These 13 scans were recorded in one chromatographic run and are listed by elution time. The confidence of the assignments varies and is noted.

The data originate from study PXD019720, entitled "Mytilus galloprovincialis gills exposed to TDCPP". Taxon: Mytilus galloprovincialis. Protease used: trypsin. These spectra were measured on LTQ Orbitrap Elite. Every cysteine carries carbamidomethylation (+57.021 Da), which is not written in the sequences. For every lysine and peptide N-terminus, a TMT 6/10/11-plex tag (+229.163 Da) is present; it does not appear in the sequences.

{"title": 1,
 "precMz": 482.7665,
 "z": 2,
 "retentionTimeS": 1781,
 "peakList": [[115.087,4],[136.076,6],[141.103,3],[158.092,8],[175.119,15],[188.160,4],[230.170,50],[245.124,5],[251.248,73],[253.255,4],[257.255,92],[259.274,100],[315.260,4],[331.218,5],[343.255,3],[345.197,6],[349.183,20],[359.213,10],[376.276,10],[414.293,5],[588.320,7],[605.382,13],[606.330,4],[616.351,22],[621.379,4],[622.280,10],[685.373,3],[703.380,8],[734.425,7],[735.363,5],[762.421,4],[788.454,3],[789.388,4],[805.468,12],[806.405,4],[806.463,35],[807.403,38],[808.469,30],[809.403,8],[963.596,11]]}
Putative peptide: IASDSSR
Certainty: 0.65
Fragment assignments: 230.170 is intact tag, 616.351 is b(4), 349.183 is y(3), 175.119 is y(1), 622.280 is y(6), 158.092 is y(1)-NH3, 703.380 is b(5), 414.293 is b(2), 245.124 is y(2)-NH3, 315.260 is a(1), 343.255 is b(1), 685.373 is b(5)-H2O

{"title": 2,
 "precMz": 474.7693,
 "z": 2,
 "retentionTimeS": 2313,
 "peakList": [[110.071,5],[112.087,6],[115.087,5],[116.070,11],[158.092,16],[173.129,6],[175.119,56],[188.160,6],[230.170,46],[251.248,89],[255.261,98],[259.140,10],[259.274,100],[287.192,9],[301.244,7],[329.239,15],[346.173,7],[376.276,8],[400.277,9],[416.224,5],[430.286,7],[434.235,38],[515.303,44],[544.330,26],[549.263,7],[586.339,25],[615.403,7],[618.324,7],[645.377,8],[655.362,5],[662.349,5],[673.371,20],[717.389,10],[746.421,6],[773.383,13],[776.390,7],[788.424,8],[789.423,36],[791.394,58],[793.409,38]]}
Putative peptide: GIDASTR
Certainty: 0.95
Formula: C36[13C]4H70N11[15N]O14
Backbone bonds with an ion: 6 of 6
Fragment assignments: 175.119 is y(1), 230.170 is intact tag, 515.303 is b(3), 434.235 is y(4), 586.339 is b(4), 673.371 is b(5), 158.092 is y(1)-NH3, 259.140 is y(2)-NH3, 287.192 is b(1), 400.277 is b(2), 645.377 is a(5), 549.263 is y(5), 346.173 is y(3)-NH3, 112.087 is immonium R-NH3, 655.362 is b(5)-H2O, 416.224 is y(4)-H2O, 662.349 is y(6)

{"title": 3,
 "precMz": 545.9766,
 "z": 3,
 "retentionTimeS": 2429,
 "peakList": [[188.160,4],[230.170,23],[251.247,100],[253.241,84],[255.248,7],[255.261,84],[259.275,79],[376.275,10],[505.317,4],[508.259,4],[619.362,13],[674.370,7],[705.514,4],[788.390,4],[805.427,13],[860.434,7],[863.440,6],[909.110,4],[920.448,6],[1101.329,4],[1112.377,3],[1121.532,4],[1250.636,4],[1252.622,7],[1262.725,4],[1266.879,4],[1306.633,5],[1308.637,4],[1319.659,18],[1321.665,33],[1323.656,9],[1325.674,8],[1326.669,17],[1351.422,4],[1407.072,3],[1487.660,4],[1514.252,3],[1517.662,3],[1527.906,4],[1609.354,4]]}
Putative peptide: EKDADNEK
Certainty: 0.90
Formula: C61[13C]12H121N14[15N]3O24
Backbone bonds with an ion: 5 of 7
Fragment assignments: 230.170 is intact tag, 619.362 is y(3), 805.427 is y(5), 376.275 is y(1), 920.448 is y(6), 505.317 is y(2), 788.390 is y(5)-NH3

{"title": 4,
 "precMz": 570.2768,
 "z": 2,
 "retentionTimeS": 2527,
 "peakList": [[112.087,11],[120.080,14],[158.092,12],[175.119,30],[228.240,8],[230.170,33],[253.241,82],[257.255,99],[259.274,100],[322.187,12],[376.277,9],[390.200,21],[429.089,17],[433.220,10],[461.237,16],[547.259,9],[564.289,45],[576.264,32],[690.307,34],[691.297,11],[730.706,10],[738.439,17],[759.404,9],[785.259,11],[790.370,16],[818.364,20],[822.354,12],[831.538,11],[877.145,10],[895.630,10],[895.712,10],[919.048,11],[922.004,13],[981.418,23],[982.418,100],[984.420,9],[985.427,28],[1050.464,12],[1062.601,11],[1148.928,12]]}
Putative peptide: CADNQFR
Certainty: 0.95
Formula: C44[13C]4H75N14[15N]O15S
Backbone bonds with an ion: 6 of 6
Fragment assignments: 564.289 is y(4), 690.307 is b(4), 230.170 is intact tag, 576.264 is b(3), 175.119 is y(1), 390.200 is b(1), 818.364 is b(5), 790.370 is a(5), 461.237 is b(2), 120.080 is immonium F, 158.092 is y(1)-NH3, 322.187 is y(2), 112.087 is immonium R-NH3, 433.220 is y(3)-NH3, 547.259 is y(4)-NH3

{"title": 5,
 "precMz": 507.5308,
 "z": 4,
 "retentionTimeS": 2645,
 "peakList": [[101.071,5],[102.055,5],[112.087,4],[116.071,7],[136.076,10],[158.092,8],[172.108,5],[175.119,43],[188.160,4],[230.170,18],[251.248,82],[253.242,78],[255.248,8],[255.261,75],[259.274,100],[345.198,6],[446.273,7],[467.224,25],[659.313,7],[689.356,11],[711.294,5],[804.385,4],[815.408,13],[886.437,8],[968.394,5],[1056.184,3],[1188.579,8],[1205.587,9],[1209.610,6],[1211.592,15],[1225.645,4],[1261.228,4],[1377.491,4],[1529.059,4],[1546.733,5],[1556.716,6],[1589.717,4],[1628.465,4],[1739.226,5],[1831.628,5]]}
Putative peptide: DKKEQEDYER
Certainty: 0.90
Formula: C79[13C]12H146N19[15N]3O29
Backbone bonds with an ion: 5 of 9
Fragment assignments: 175.119 is y(1), 467.224 is y(3), 230.170 is intact tag, 136.076 is immonium Y, 158.092 is y(1)-NH3, 345.198 is b(1), 968.394 is y(7), 101.071 is immonium Q, 102.055 is immonium E, 711.294 is y(5), 112.087 is immonium R-NH3

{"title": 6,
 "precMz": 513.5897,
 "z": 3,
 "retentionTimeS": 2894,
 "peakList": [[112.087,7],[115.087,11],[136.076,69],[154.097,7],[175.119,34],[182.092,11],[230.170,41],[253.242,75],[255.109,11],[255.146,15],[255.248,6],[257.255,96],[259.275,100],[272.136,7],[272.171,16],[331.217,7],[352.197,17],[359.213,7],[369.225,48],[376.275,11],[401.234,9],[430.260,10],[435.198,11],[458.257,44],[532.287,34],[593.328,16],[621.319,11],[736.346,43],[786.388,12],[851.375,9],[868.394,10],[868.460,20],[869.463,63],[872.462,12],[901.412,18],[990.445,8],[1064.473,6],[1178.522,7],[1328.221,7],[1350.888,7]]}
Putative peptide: GGGGYDDRYPPR
Certainty: 0.99
Formula: C64[13C]4H100N19[15N]O21
Backbone bonds with an ion: 9 of 11
Fragment assignments: 136.076 is immonium Y, 369.225 is y(3), 458.257 is b(4), 736.346 is b(6), 230.170 is intact tag, 175.119 is y(1), 532.287 is y(4), 901.412 is y(7)-NH3, 352.197 is y(3)-NH3, 272.171 is y(2), 593.328 is a(5), 255.146 is y(2)-NH3, 786.388 is y(6)-NH3, 435.198 is int(DRY), 621.319 is b(5), 430.260 is a(4), 851.375 is b(7), 401.234 is b(3), 990.445 is b(8)-NH3, 272.136 is int(DR), 112.087 is immonium R-NH3, 1178.522 is y(10)-NH3, 1064.473 is y(8)-NH3

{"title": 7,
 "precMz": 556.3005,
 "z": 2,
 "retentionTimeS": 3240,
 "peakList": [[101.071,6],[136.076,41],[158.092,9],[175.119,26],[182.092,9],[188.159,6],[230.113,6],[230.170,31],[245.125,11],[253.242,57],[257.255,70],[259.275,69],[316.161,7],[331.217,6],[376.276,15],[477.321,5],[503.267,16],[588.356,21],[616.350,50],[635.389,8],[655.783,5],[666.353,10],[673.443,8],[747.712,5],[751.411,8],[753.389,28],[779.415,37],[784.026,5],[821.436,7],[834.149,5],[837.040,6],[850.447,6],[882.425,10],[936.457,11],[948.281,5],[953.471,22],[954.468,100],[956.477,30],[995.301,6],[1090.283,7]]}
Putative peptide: ESGLYASR
Certainty: 0.98
Formula: C45[13C]4H79N12[15N]O16
Backbone bonds with an ion: 7 of 7
Fragment assignments: 616.350 is b(4), 136.076 is immonium Y, 779.415 is b(5), 230.170 is intact tag, 753.389 is y(7), 175.119 is y(1), 588.356 is a(4), 503.267 is b(3), 245.125 is y(2)-NH3, 666.353 is y(6), 158.092 is y(1)-NH3, 316.161 is y(3)-NH3, 850.447 is b(6), 331.217 is a(1)

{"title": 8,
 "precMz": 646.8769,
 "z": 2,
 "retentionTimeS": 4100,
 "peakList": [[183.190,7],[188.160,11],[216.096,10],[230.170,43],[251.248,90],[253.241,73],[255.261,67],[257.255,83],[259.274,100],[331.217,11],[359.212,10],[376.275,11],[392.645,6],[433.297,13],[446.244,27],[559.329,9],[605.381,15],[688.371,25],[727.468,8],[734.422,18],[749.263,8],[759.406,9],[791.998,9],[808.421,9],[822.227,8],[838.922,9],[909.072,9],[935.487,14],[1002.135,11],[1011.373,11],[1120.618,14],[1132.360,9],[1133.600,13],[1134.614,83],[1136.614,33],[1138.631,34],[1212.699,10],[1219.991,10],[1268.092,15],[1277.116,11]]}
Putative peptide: ESIEATGK
Certainty: 0.95
Formula: C50[13C]8H99N11[15N]2O19
Backbone bonds with an ion: 7 of 7
Fragment assignments: 230.170 is intact tag, 446.244 is b(2), 688.371 is b(4), 734.422 is y(5), 605.381 is y(4), 433.297 is y(2), 331.217 is a(1), 376.275 is y(1), 359.212 is b(1), 559.329 is b(3), 759.406 is b(5)

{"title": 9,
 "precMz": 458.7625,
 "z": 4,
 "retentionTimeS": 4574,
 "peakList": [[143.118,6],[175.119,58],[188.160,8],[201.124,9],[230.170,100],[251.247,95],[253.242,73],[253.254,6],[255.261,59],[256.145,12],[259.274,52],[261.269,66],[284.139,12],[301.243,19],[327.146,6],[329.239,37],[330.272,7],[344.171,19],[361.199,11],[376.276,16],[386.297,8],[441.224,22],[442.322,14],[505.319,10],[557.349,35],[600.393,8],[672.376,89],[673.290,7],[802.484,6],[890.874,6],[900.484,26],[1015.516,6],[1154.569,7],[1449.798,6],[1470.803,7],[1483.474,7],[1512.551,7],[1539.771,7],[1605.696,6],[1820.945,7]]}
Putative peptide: VIDDIDDRREK
Certainty: 0.99
Formula: C72[13C]8H136N20[15N]2O26
Backbone bonds with an ion: 8 of 10
Fragment assignments: 230.170 is intact tag, 672.376 is b(4), 329.239 is b(1), 557.349 is b(3), 900.484 is b(6), 301.243 is a(1), 376.276 is y(1), 442.322 is b(2), 505.319 is y(2), 1015.516 is b(7)

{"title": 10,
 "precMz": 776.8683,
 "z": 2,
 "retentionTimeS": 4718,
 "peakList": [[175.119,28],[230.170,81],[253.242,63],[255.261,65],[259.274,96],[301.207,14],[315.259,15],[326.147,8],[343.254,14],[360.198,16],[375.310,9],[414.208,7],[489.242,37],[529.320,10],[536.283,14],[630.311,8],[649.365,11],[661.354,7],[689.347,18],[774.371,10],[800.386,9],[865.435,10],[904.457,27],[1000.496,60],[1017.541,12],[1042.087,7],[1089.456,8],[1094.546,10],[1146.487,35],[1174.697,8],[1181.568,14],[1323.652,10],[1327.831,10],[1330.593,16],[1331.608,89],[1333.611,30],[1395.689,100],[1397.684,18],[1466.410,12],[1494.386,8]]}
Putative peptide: IGECM[Oxidation]LDEGQR
Certainty: 0.90
Formula: C59[13C]4H106N17[15N]O23S2
Backbone bonds with an ion: 6 of 10
Fragment assignments: 230.170 is intact tag, 1000.496 is b(7)-CH4SO, 489.242 is y(4), 1146.487 is y(10)-CH4SO, 175.119 is y(1), 689.347 is b(4), 360.198 is y(3), 315.259 is a(1), 343.254 is b(1), 529.320 is b(3), 800.386 is y(7)-CH4SO, 1089.456 is y(9)-CH4SO, 661.354 is a(4)

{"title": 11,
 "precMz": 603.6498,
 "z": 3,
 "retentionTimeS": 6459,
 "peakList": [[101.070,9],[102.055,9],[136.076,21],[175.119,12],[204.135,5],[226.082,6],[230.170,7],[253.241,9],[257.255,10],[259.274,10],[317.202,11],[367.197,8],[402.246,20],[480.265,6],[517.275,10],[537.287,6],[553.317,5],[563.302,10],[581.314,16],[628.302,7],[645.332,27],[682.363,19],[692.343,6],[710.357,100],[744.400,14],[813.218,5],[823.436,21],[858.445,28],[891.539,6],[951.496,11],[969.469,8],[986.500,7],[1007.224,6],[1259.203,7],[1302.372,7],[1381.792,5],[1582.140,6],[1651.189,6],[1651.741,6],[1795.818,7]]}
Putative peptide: SYTELQNVQDQVR
Certainty: 0.99
Formula: C74[13C]4H126N21[15N]O27
Backbone bonds with an ion: 11 of 12
Fragment assignments: 710.357 is b(4), 858.445 is y(7), 645.332 is y(5), 136.076 is immonium Y, 823.436 is b(5), 402.246 is y(3), 682.363 is a(4), 581.314 is b(3), 744.400 is y(6), 175.119 is y(1), 317.202 is b(1), 951.496 is b(6), 517.275 is y(4), 563.302 is b(3)-H2O, 102.055 is immonium E, 101.070 is immonium Q, 969.469 is y(8)-NH3, 628.302 is y(5)-NH3, 230.170 is intact tag, 986.500 is y(8), 692.343 is b(4)-H2O, 480.265 is b(2), 553.317 is a(3)

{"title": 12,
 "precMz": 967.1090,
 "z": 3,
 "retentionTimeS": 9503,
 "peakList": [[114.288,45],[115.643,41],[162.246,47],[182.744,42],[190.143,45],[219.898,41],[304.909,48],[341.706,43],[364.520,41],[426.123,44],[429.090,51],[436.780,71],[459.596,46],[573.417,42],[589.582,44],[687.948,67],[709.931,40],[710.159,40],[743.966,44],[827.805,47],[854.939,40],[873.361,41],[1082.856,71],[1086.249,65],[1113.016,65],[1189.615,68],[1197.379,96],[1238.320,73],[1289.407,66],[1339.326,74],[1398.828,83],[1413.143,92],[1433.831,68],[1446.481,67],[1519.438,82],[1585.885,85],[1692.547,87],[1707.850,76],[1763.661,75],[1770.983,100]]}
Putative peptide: none found

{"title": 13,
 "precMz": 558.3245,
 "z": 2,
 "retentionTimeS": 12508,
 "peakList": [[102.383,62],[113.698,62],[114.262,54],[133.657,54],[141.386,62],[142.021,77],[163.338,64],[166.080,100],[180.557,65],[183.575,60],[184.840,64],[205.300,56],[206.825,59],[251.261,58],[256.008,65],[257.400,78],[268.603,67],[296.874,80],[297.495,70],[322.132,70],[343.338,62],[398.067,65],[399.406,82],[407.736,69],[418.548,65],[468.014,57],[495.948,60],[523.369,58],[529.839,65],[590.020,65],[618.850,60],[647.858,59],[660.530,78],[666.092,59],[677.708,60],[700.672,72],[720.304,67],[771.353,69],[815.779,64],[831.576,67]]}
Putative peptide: not identified